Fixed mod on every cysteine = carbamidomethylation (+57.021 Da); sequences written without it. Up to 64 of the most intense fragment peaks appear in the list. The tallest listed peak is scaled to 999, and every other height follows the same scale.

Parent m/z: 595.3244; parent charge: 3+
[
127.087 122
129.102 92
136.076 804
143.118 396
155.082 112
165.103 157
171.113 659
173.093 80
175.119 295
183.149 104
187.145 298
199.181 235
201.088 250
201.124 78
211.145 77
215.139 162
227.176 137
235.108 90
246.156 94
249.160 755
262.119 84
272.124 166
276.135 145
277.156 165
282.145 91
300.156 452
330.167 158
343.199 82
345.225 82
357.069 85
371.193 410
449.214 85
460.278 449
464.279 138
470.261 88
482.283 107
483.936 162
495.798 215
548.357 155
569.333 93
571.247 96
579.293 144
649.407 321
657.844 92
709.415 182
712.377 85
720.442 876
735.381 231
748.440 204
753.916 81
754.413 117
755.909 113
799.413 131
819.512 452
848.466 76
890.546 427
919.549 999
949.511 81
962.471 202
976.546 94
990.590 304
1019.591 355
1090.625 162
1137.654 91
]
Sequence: LYGPTN[Deamidated]FAPIINHVAR, probability 60% or LYGPTNFAPIINHVAR via the M+1 peak, probability 35%
Deamidation and a 13C precursor both add about 1 Da.
Ions assigned (best match):
y8 919.55
imm. Y 136.08
a2 249.16
y8++ 460.28
y9 990.59
y1 175.12
y9++ 495.80
b9 962.47
y6 709.42
b2 277.16
y5-NH3 579.29
y14++ 754.41
y4 482.28
y2 246.16
y10++ 569.33
y10 1137.65
y3 345.23

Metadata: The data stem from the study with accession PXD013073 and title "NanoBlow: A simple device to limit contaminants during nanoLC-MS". Species: Mus musculus. Proteolysis: trypsin. Fragmentation: HCD; instrument: Q Exactive.